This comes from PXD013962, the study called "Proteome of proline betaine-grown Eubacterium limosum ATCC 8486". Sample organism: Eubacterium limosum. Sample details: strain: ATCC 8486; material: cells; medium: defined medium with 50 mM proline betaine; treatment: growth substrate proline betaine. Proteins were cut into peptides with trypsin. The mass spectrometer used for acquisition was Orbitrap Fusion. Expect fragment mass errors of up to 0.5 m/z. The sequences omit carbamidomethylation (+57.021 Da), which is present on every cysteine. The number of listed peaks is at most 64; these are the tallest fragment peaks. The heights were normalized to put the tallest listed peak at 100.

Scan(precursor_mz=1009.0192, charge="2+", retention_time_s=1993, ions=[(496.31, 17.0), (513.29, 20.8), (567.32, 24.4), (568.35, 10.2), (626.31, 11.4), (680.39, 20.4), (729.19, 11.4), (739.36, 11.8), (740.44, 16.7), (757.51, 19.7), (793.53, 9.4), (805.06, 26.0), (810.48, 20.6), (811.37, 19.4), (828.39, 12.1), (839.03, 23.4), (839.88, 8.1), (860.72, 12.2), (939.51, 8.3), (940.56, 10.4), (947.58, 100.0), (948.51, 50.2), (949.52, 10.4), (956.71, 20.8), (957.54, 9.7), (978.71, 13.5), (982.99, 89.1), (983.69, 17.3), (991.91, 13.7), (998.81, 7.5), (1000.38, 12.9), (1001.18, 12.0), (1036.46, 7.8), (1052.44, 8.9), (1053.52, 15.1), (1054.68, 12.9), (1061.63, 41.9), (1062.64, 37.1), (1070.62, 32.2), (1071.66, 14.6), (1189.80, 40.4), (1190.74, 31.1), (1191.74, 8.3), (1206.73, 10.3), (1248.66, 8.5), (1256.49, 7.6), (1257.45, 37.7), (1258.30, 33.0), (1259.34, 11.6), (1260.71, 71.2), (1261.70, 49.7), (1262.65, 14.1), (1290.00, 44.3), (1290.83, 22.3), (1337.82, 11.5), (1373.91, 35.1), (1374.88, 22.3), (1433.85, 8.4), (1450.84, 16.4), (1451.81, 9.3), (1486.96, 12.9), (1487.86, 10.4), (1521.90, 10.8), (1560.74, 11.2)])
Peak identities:
y4 496.31
y5 567.32
y6 680.39
y7 793.53
y9 947.58
y10 1061.63
y11 1189.80
y12 1260.71
y13 1373.91
y14 1486.96
b7 757.51
b8 828.39
b9 956.71
b10 1070.62
b13 1337.82
b14 1450.84
b15 1521.90
b5-H2O 513.29
b6-H2O 626.31
b7-H2O 739.36
b7-NH3 740.44
b8-H2O 810.48
b9-NH3 939.51
b10-H2O 1052.44
b10-NH3 1053.52
b12-H2O 1206.73
b14-NH3 1433.85
p-H2O^2 1000.38
y5 M+1 568.35
y9 M+1 948.51
b9 M+1 957.54
b10 M+1 1071.66
y11 M+1 1190.74
y12 M+1 1261.70
y13 M+1 1374.88
b14 M+1 1451.81
y14 M+1 1487.86
Sequences that fit:
#1 EESNALLAQNPGLIASFSR (high)
PTMs: none
Molecular formula: C87H141N25O30
Precursor mass error: -1.9 ppm
Intensity explained: 62%
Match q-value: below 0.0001
Measured neutral mass: 2016.024 Da
Stretches of unproven order: E1-A5, P11-G12, S16-R19